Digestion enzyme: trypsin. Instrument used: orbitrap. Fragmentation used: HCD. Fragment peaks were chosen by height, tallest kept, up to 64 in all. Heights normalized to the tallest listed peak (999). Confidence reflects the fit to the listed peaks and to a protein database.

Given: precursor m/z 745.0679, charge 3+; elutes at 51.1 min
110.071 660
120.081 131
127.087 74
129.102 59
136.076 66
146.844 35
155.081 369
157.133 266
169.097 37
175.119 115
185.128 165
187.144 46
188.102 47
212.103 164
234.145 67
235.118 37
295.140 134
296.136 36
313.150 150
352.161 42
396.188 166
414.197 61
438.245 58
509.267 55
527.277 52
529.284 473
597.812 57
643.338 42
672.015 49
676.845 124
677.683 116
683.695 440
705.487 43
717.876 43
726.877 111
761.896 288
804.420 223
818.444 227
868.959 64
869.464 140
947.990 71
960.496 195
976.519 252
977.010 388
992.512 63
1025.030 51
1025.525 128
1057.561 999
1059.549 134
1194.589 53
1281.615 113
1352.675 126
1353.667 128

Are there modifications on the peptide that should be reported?
No reportable modification.

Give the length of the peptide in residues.
23 amino acid residues.

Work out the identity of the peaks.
{"175.119": "y1 +R", "804.420": "y7", "960.496": "y9 +GV", "1057.561": "y10 +P", "529.284": "y10++", "597.812": "y11++ +H", "1352.675": "y13 +AS", "676.845": "y13++", "761.896": "y15++ +AV", "818.444": "y16++ +I", "868.959": "y17++ +T", "947.990": "y19++ +GT", "976.519": "y20++ +G", "1025.030": "y21++ +P", "683.695": "y21+++", "185.128": "b2 +LA", "717.876": "y14-NH3++", "157.133": "a2", "127.087": "int(PG-CO)", "155.081": "int(PG)", "169.097": "int(AP)", "212.103": "int(PGG)", "235.118": "int(HP)", "296.136": "int(ASH)", "313.150": "int(PGGT)", "414.197": "int(PGGTT)", "527.277": "int(PGGTTI)", "110.071": "immonium H", "1353.667": "y13 M+1"}

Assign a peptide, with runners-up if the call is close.
LAPGGTTIAVASHPGVSNTEVVR 99%